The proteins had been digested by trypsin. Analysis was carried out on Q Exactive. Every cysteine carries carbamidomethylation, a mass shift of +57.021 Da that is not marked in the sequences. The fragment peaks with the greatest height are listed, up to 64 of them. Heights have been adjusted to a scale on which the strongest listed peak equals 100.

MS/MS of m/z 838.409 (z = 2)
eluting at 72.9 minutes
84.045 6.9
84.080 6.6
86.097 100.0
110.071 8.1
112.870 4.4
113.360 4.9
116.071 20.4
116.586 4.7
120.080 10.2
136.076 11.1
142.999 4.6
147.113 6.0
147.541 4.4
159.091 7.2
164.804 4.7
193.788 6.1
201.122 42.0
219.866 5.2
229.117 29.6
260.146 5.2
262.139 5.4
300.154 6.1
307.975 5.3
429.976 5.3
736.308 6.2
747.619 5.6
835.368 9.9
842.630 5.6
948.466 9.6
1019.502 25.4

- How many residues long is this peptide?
  15 residues long.

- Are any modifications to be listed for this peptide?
  No, none.

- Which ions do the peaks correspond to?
  84.045 imm(E-18), 84.080 imm(K-17), 86.097 imm(L/I), 147.113 y1, 201.122 a2, 229.117 b2, 262.139 y2, 300.154 b3, 736.308 y6, 948.466 y8, 1019.502 y9

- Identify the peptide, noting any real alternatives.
  DLADELALVDVMEDK (99%)

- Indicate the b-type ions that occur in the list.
  b2 and b3.

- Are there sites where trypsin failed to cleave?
  Missed sites: 0.